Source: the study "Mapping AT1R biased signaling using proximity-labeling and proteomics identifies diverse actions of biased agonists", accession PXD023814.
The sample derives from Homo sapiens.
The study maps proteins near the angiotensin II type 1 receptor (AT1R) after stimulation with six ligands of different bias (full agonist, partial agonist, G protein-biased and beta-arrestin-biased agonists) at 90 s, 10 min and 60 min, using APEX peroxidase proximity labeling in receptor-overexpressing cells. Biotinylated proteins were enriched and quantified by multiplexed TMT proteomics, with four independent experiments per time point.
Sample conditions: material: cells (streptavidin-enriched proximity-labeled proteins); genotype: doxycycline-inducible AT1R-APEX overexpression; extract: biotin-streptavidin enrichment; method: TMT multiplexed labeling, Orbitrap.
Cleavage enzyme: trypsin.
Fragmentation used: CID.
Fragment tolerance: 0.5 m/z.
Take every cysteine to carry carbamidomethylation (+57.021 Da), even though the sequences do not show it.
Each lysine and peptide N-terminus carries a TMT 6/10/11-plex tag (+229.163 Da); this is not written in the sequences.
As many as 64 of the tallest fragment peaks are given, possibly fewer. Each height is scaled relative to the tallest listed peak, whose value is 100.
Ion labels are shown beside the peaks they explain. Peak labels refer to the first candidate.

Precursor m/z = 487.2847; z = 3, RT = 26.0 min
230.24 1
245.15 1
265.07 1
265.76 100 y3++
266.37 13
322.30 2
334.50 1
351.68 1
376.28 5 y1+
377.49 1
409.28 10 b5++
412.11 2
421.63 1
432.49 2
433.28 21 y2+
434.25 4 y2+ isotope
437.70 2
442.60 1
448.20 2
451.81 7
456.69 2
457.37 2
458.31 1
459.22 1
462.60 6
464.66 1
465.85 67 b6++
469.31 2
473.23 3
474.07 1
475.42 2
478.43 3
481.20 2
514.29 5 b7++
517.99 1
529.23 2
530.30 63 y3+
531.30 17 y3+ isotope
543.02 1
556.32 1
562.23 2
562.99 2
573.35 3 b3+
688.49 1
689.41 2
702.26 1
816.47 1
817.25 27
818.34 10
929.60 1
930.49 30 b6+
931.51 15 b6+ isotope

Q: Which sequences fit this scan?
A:
* ETIEDLPGK (prob. 99%)